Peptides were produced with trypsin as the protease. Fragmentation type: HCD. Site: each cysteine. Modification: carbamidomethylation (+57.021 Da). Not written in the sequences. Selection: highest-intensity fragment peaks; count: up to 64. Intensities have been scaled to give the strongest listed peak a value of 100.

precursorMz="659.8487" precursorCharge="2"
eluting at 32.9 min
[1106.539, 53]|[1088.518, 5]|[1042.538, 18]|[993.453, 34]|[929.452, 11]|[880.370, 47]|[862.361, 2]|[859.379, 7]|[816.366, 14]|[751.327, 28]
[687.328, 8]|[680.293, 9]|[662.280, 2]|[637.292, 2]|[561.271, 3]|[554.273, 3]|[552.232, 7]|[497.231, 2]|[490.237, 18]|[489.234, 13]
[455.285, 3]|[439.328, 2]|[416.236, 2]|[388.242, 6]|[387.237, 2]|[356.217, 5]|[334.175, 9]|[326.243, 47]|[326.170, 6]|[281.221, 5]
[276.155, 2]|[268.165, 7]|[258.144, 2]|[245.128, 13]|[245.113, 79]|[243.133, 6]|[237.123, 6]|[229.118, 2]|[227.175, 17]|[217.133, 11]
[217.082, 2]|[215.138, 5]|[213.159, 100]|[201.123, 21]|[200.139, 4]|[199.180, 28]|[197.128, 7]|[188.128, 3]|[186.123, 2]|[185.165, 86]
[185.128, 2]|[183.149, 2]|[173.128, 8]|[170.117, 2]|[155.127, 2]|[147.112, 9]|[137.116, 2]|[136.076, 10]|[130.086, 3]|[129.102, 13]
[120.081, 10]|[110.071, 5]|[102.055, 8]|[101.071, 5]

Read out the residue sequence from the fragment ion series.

At charge 2+, a precursor m/z of 659.8487 gives a neutral mass of 1317.683 Da.

Stepping through the y ions from the C-terminus, beginning from water plus a proton (19.018):
y1 147.112: +128.094 = K
y2 276.155: +129.043 = E
y4 552.232: +276.077 = a gap that could be E + M(+15.99)
y5 680.293: +128.061 = Q
y6 751.327: +71.034 = A
y7 880.370: +129.043 = E
y8 993.453: +113.083 = L/I
y9 1106.539: +113.086 = L/I
From the end of the y ladder to the whole peptide (MH+): 212.15 = a gap that could be L/I + V

Series: b; read from: N-terminus; start: a proton (1.007):
b2 213.159: +212.152 = a gap that could be L/I + V
b3 326.243: +113.084 = L/I
b4 439.328: +113.085 = L/I

Combined: [212.152]LLEAQ[276.077]EK. These steps give only the mass of each gap. Each L may be isoleucine.

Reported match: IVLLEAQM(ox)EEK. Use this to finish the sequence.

212.152 Da is IV, whose residues add up to 212.152.
276.077 Da is M(ox)E, whose residues add up to 276.078.
The peptide's calculated mass is 1317.685 Da.

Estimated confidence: confident
Peak annotations: {"y(1)": 147.11, "y(2)": 276.16, "y(4)": 552.23, "y(5)": 680.29, "y(6)": 751.33, "y(7)": 880.37, "y(8)": 993.45, "y(8)²⁺": 497.23, "y(9)": 1106.54, "b(2)": 213.16, "b(3)": 326.24, "b(4)": 439.33, "y(1)-H2O": 129.10, "y(1)-NH3": 130.09, "y(2)-H2O": 258.14, "y(5)-H2O": 662.28, "y(6)-CH4SO": 687.33, "y(7)-H2O": 862.36, "y(8)-CH4SO": 929.45, "y(9)-CH4SO": 1042.54, "y(9)-H2O": 1088.52, "a(2)": 185.17, "internal-LL-CO": 199.18, "internal-LE-CO": 215.14, "internal-LL": 227.18, "internal-LE": 243.13, "internal-LLE": 356.22, "internal-VLLE": 455.29, "Q immonium": 101.07, "E immonium": 102.06}